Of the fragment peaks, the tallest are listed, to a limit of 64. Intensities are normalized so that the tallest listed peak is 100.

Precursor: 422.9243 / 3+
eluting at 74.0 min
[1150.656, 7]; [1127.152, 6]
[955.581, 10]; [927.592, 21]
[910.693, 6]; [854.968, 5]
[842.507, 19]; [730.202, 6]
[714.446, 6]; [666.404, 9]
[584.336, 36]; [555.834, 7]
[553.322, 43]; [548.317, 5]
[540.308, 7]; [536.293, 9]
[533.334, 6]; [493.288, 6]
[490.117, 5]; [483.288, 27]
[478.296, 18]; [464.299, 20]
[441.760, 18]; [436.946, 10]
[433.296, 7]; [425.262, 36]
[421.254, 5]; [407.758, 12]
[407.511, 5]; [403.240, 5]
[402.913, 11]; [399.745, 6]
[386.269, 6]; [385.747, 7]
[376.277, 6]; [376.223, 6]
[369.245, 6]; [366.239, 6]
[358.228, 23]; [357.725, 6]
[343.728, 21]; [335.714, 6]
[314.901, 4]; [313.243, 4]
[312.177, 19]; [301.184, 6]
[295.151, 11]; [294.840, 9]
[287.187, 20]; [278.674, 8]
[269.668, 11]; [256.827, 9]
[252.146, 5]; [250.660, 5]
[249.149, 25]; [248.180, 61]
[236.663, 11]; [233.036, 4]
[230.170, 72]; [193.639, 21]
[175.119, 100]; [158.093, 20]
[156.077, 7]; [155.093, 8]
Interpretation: (+229.16)-RNTLQLHR [high, 99%]
Monoisotopic mass: 1265.7519 Da
Precursor mass error: -0.7 ppm
Explained intensity: 54%
Cleavages seen: 7 of 7
Measured neutral mass: 1265.751 Da
Stretches of unproven order: none
Annotated peaks: 158.093 -> y1-NH3, 175.119 -> y1, 193.639 -> b1 2+, 230.170 -> tag ion, 250.660 -> b2 2+, 295.151 -> y2-NH3, 301.184 -> b3 2+, 312.177 -> y2, 357.725 -> b4 2+, 386.269 -> b1, 425.262 -> y3, 478.296 -> b6 2+, 483.288 -> b2-NH3, 536.293 -> y4-NH3, 553.322 -> y4, 584.336 -> b3-NH3, 666.404 -> y5, 714.446 -> b4, 842.507 -> b5, 927.592 -> a6, 955.581 -> b6

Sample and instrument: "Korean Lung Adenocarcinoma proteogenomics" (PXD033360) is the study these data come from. The sample derives from Homo sapiens. Recorded for this sample: material: lung tissue; clinical group: never-smoker lung adenocarcinoma without EGFR or ALK alteration; extract: tryptic peptides, high-pH reversed-phase fraction, global proteome; fraction: 21. Proteolytic enzyme: trypsin. Acquired on Q Exactive with HCD.